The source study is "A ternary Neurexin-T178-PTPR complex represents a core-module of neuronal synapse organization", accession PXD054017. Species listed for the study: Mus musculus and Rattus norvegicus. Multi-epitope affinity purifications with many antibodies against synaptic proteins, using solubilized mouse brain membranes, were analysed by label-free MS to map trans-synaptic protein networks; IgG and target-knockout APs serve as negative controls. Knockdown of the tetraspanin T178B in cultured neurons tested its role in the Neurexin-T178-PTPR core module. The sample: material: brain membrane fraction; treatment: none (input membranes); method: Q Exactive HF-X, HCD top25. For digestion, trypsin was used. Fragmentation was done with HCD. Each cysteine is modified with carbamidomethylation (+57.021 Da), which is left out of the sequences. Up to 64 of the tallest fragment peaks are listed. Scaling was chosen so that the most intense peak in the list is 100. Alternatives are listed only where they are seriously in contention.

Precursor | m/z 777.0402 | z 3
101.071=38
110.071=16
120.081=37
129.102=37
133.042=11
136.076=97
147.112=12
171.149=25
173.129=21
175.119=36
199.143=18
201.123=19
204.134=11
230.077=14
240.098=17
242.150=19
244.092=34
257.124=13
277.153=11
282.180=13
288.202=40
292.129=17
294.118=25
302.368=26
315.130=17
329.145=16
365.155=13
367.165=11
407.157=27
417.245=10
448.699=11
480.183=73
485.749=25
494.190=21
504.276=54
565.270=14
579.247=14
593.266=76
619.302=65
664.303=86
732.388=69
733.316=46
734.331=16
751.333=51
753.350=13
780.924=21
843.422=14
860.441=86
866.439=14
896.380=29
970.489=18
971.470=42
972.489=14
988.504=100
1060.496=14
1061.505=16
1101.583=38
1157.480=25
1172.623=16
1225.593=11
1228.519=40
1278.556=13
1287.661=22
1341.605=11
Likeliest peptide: [+27.9949]-HQADIASYQDAIQQLDSELR (likely, 75%)
Measured neutral mass: 2328.099 Da
Ion assignments:
101.071  immonium Q
110.071  immonium H
136.076  immonium Y
175.119  y1
242.150  int(IQ)
244.092  int(QD)
257.124  int(QQ)
288.202  y2
292.129  int(YQ)
294.118  b2
315.130  int(QAD)
365.155  b3
367.165  b7-H2O²⁺
407.157  int(YQD)
417.245  y3
448.699  b8-H2O²⁺
480.183  b4
485.749  y8-H2O²⁺
494.190  int(SYQD)
504.276  y4
565.270  a5
579.247  b10²⁺
593.266  b5
619.302  y5
664.303  b6
732.388  y6
751.333  b7
843.422  y7-NH3
860.441  y7
896.380  b8-H2O
970.489  y8-H2O
971.470  y8-NH3
972.489  y8-NH3+i
988.504  y8
1101.583  y9
1157.480  b10
1172.623  y10
1228.519  b11
1287.661  y11
1341.605  b12